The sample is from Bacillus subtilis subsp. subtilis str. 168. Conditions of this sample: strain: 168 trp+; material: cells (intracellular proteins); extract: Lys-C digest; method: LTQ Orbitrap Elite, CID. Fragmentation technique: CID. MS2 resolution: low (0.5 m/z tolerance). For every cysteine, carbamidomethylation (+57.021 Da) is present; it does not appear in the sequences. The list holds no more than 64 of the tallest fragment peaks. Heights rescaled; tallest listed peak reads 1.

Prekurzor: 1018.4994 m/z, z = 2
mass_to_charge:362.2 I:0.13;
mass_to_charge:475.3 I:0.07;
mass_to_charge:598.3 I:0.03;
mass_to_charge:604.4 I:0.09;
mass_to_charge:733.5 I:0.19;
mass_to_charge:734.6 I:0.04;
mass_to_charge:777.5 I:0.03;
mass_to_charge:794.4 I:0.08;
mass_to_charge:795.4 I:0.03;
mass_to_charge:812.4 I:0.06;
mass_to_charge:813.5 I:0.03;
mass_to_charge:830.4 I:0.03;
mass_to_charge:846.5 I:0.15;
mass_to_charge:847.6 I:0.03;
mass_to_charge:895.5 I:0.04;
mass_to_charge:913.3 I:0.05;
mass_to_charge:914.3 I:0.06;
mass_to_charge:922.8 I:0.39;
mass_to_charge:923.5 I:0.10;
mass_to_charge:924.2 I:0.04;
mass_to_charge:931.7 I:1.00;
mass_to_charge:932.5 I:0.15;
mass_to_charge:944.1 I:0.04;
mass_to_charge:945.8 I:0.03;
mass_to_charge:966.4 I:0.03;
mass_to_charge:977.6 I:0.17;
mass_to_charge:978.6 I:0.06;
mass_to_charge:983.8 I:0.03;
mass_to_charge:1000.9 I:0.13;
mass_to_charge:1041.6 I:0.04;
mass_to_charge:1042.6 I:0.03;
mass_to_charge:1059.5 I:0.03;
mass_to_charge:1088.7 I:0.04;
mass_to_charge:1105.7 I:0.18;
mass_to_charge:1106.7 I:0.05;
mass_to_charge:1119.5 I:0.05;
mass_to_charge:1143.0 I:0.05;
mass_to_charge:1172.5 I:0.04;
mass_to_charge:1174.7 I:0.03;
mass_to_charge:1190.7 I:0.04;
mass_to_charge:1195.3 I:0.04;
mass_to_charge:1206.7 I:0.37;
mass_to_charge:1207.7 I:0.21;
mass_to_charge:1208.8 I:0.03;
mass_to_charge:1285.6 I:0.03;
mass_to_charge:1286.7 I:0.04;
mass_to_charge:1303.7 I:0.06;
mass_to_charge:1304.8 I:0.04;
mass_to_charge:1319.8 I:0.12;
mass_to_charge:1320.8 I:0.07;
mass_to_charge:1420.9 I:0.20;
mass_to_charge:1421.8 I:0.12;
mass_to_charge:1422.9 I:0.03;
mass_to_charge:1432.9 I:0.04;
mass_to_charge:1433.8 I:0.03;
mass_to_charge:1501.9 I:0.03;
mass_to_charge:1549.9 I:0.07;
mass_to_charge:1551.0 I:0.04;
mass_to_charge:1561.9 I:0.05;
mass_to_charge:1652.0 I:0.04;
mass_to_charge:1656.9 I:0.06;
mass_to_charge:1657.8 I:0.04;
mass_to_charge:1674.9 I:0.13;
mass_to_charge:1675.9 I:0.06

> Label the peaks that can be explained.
{"y3+ +SQK": 362.2, "y4+ +I": 475.3, "y5+ +E": 604.4, "y6+ +E": 733.5, "y7+ +I": 846.5, "y8+ +M": 977.6, "y9+ +Q": 1105.7, "y10+ +T": 1206.7, "y11+ +L": 1319.8, "y12+ +T": 1420.9, "y13+ +E": 1549.9, "y16++ +PNT": 931.7, "b8+": 830.4, "b10+ +TQ": 1059.5, "b11+ +M": 1190.7, "b12+ +I": 1303.7, "b14+ +EE": 1561.9, "b15+ +I": 1674.9, "y16-H2O++": 922.8, "b6-H2O+": 598.3, "b8-H2O+": 812.4, "b10-H2O+": 1041.6, "b11-H2O+": 1172.5, "b12-NH3+": 1286.7, "b15-H2O+": 1656.9, "y6+ 13C": 734.6, "y7+ 13C": 847.6, "y8+ 13C": 978.6, "y9+ 13C": 1106.7, "y10+ 13C": 1207.7, "b12+ 13C": 1304.8, "y11+ 13C": 1320.8, "y12+ 13C": 1421.8, "y13+ 13C": 1551.0, "b15+ 13C": 1675.9}

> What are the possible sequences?
SSPNTETLTQMIEEISQK (prob. 99%)

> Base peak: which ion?
The signal at m/z 931.7 is annotated y16++: the last 16 residues (PNTETLTQMIEEISQK), charge 2+.

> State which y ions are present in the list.
y3, y4, y5, y6, y7, y8, y9, y10, y11, y12, y13 and y16.

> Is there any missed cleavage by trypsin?
Count: 0.

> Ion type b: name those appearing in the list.
b8, b10, b11, b12, b14 and b15.